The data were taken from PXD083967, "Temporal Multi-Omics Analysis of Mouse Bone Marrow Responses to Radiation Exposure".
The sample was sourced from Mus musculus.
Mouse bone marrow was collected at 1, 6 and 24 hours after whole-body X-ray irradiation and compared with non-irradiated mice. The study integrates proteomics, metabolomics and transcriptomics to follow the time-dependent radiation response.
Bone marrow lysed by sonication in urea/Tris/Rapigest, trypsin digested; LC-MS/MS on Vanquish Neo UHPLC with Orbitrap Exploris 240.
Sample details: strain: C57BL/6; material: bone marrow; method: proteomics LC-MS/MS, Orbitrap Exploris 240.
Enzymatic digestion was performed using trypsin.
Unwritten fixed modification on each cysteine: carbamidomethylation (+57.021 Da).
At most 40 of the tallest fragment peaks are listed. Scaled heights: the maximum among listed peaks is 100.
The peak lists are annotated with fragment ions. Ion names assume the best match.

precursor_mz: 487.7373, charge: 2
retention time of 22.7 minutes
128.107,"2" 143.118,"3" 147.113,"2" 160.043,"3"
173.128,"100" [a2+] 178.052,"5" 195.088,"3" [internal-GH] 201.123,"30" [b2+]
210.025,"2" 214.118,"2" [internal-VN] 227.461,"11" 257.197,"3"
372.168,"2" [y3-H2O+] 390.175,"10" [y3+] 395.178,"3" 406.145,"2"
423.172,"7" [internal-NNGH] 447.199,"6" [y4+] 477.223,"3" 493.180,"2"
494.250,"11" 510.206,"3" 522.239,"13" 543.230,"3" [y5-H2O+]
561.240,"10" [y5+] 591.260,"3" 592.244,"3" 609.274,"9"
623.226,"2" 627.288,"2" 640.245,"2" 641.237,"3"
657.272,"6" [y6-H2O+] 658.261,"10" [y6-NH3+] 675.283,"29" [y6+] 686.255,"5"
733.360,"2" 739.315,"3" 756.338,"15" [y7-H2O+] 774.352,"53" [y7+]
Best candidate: SIVNNGHSF
Match confidence: 99%
Other contenders: none found
Precursor error: -1.7 ppm; Matched intensity: 74%; Bonds covered: 5 of 8; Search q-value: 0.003; Peptide ends: one end was not made by the enzyme